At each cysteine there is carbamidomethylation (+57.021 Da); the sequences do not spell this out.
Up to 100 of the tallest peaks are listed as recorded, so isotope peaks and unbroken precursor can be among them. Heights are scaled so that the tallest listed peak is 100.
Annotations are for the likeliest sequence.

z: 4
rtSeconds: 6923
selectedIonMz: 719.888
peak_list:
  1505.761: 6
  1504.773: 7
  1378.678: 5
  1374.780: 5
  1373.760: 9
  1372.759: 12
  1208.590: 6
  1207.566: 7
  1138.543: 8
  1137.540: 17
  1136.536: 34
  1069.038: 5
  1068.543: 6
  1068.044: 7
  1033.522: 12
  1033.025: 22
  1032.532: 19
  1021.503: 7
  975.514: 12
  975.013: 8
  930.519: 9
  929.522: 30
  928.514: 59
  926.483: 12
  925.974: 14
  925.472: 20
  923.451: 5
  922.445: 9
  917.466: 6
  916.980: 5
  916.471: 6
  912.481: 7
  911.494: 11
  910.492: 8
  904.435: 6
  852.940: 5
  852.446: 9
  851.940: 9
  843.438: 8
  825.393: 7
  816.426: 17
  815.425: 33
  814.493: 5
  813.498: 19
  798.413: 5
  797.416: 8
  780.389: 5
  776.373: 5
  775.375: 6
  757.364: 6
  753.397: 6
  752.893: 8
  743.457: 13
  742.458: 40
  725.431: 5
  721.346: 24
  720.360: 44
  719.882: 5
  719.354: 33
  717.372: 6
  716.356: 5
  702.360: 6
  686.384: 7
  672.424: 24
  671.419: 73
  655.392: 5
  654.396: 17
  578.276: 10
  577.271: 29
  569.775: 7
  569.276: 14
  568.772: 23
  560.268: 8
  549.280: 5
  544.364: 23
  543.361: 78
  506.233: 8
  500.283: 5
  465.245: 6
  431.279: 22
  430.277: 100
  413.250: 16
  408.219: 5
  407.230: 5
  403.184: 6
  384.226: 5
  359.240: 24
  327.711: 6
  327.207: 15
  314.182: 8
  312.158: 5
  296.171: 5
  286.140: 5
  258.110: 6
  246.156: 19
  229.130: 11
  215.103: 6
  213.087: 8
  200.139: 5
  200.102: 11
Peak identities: y2 +AR = 246.156; y3 +I = 359.240; y4 +A = 430.277; y5 +I = 543.361; y6 +Q = 671.419; y7 +A = 742.458; y8 +A = 813.498; y13 = 1372.759; b3 +GKQ = 314.182; b4 +V = 413.250; b5 +S = 500.283; b7 +SV = 686.384; b8 +E = 815.425; b8 2+ = 408.219; b9 +I = 928.514; b14 2+ = 717.372; b15 +A = 1504.773; b15 2+ = 752.893; b17 2+ +PT = 851.940; b18 2+ +F = 925.472; b19 2+ +V = 975.013; b20 2+ +D = 1032.532; b21 2+ +A = 1068.044; y2-NH3 = 229.130; y6-NH3 = 654.396; y7-NH3 = 725.431; b3-H2O = 296.171; b8-H2O = 797.416; b9-H2O = 910.492; b18-H2O 2+ = 916.471; precursor 4+ = 719.882; internal-AQ = 200.102; internal-PD = 213.087; internal-DV = 215.103; internal-DAA = 258.110; internal-VDA = 286.140; internal-AAQI = 384.226; internal-SSVE = 403.184; internal-PDVGH = 506.233; internal-PTFVD = 560.268; internal-PDVGHA = 577.271; y4 iso1 = 431.279; y5 iso1 = 544.364; internal-PDVGHA iso1 = 578.276; y6 iso1 = 672.424; y7 iso1 = 743.457; b15 2+ iso1 = 753.397; b8-H2O iso1 = 798.413; b8 iso1 = 816.426; b17 2+ iso1 = 852.446; b17 2+ iso2 = 852.940; b18-H2O 2+ iso1 = 916.980; b18 2+ iso1 = 925.974; b18 2+ iso2 = 926.483; b9 iso1 = 929.522; b9 iso2 = 930.519; b19 2+ iso1 = 975.514; b20 2+ iso1 = 1033.025; b20 2+ iso2 = 1033.522; b21 2+ iso1 = 1068.543; b21 2+ iso2 = 1069.038; y13 iso1 = 1373.760
Interpretation: GKQVSSVEIPDVGHAPTFVDAAQIAIAR - 99%
Modified residues: none; Molecular formula: C127H206N36O40; Bond coverage: 18 of 27; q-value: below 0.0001; Protein: Hydrolase, alpha/beta fold family (Rmet_1157, Q1LP83)

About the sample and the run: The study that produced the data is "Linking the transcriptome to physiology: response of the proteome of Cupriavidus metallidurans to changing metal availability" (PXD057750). The sample was taken from Cupriavidus metallidurans CH34. Experimental condition: medium: Tris-buffered mineral salt medium with sodium gluconate. The peptides result from digestion with trypsin. Which instrument and fragmentation? Orbitrap Exploris 480 and HCD.